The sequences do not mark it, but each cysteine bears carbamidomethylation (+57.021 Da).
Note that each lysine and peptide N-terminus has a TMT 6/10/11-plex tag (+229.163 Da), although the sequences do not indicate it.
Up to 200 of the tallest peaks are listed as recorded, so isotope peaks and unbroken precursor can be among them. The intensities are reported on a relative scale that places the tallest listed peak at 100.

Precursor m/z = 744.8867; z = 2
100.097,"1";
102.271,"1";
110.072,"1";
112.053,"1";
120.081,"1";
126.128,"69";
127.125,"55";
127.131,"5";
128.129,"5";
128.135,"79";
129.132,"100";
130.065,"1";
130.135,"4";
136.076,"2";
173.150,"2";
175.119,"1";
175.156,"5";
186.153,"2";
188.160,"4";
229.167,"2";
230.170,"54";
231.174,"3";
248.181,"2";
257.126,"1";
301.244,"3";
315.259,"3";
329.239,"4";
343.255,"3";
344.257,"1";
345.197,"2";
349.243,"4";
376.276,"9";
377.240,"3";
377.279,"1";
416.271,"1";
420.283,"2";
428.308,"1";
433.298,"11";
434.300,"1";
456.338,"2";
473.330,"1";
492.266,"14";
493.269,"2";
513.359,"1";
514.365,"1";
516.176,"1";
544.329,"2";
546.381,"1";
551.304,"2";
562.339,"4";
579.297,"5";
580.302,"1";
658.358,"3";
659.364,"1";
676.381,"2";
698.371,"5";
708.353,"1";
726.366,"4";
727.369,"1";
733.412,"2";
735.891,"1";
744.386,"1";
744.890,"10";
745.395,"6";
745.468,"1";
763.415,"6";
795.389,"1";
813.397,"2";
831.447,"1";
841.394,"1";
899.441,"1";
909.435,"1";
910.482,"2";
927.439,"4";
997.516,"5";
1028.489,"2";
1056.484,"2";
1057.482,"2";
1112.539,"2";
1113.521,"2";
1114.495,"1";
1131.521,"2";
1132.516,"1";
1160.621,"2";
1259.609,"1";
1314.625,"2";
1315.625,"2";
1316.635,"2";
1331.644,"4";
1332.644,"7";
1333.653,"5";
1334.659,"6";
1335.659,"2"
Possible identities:
* FDSFSNEGK (prob. 99%)
Chemical formula: C61[13C]8H103N13[15N]2O21
Calculated monoisotopic mass: 1487.7662 Da
Precursor error: -4.9 ppm
Cleavages seen: 8 of 8
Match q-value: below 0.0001
Protein match: Calreticulin (calr3a, Q6PE26)
Protein positions: 81-89
Residues whose order the peaks leave open: none
Interpreted peaks: {"120.081": "Imm-F", "126.128": "reporter ion", "127.125": "reporter ion", "127.131": "reporter ion", "128.129": "reporter ion", "128.135": "reporter ion", "129.132": "reporter ion", "130.135": "reporter ion", "230.170": "whole tag", "231.174": "whole tag iso1", "349.243": "a1", "376.276": "y1", "377.240": "b1", "377.279": "y1 iso1", "416.271": "y2-NH3", "433.298": "y2", "434.300": "y2 iso1", "492.266": "b2", "493.269": "b2 iso1", "544.329": "y3-H2O", "551.304": "a3", "562.339": "y3", "579.297": "b3", "580.302": "b3 iso1", "676.381": "y4", "698.371": "a4", "708.353": "b4-H2O", "726.366": "b4", "727.369": "b4 iso1", "735.891": "parent-H2O^2+", "744.890": "parent^2+", "745.395": "parent^2+ iso1", "763.415": "y5", "795.389": "b5-H2O", "813.397": "b5", "899.441": "a6", "909.435": "b6-H2O", "910.482": "y6", "927.439": "b6", "997.516": "y7", "1028.489": "a7", "1056.484": "b7", "1057.482": "b7 iso1", "1112.539": "y8"}

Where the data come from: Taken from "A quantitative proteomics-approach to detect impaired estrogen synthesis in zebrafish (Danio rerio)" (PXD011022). Organism: Danio rerio. Sample conditions: material: testis; time: 21 days exposure. Cleaved with trypsin. MS/MS acquired on Q Exactive.